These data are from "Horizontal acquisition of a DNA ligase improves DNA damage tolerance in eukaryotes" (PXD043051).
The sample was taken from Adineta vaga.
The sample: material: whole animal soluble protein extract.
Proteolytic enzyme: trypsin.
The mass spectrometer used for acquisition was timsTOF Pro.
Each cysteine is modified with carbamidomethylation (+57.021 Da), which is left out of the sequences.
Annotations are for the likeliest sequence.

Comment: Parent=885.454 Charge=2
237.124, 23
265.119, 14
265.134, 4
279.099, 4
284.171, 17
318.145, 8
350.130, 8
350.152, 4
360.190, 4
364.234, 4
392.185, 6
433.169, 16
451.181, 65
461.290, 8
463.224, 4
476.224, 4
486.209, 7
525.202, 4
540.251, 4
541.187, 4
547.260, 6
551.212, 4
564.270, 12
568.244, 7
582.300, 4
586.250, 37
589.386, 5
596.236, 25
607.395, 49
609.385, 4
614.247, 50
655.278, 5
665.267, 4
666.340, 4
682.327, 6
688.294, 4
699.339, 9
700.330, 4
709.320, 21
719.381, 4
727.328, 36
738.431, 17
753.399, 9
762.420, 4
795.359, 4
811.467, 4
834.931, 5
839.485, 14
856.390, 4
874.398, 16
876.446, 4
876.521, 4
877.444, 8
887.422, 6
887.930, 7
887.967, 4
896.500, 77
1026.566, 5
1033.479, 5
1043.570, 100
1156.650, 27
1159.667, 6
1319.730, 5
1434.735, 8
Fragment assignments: none
Best match: none found